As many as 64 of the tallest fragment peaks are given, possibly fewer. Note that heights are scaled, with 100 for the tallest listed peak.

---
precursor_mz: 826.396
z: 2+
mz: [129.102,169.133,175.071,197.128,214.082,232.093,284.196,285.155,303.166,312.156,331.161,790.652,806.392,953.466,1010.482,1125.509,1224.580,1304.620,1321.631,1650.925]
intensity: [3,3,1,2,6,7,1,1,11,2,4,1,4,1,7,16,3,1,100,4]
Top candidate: SSGVPVDGFYTEEVR[Label:13C(6)15N(4)]
Estimated probability: 99%
Modifications: a heavy SILAC label on R15
Elemental formula: C66[13C]6H108N14[15N]4O26
Bonds covered: 9 of 14
Source protein: Cancer-related nucleoside-triphosphatase (NTPCR, Q9BSD7)
Residues: 28-42
Order not shown by the fragments: Y10-E13, V14-R15
Labelled peaks: internal VP-CO at 169.13, b2+ at 175.07, internal VP at 197.13, b3-H2O+ at 214.08, b3+ at 232.09, y2+ at 284.20, a4+ at 303.17, internal PVD at 312.16, b4+ at 331.16, y6+ at 806.39, y7+ at 953.47, y8+ at 1010.48, y9+ at 1125.51, y10+ at 1224.58, y11+ at 1321.63

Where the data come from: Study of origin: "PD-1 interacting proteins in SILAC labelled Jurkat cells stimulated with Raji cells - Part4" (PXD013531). The biological source of the sample is Homo sapiens. Experimental condition: strain: Jurkat T cells with heavy-labelled Raji B cells; material: PD-1-OST affinity-purified complexes from cell lysate; extract: Strep-Tactin affinity purification. The enzyme used for digestion was trypsin. Instrument: Orbitrap Fusion Lumos. Where isotope peaks gave a fragment's charge, it was converted to its singly charged m/z.